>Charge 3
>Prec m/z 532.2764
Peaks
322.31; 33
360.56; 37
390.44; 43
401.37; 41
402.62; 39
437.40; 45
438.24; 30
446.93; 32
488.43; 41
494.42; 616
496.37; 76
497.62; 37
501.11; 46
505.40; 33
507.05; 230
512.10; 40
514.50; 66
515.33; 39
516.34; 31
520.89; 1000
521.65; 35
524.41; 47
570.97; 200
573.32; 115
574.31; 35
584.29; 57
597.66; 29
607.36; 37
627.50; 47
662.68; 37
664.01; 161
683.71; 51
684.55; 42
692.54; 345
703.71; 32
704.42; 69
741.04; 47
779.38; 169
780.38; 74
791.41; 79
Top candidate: NPGWVHLSMGDLLR
Confidence: very strong
Modifications: none
Molecular formula: C71H111N21O19S
Precursor error: -0.8 ppm
Cleavages seen: 9 of 13
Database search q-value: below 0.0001
Precursor neutral mass: 1593.807 Da
Order not shown by the fragments: H6-L7, G10-D11, L12-R14
Peak labels: y3 at 401.37; y13+++ at 494.42; y9++ at 520.89; y10++ at 570.97; y5 at 573.32; y5 13C at 574.31; y11++ at 664.01; y12++ at 692.54; y6 at 704.42; y13++ at 741.04; y7 at 791.41

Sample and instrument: Species sampled: Magallana gigas. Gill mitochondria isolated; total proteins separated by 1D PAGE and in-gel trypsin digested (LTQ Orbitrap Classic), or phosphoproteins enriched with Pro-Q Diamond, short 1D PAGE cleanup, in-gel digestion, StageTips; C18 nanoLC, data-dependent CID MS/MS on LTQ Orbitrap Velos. Sample details: material: gill mitochondria; extract: phosphoprotein-enriched mitochondrial proteins. The protease here was trypsin. MS2 resolution: low (0.5 m/z tolerance).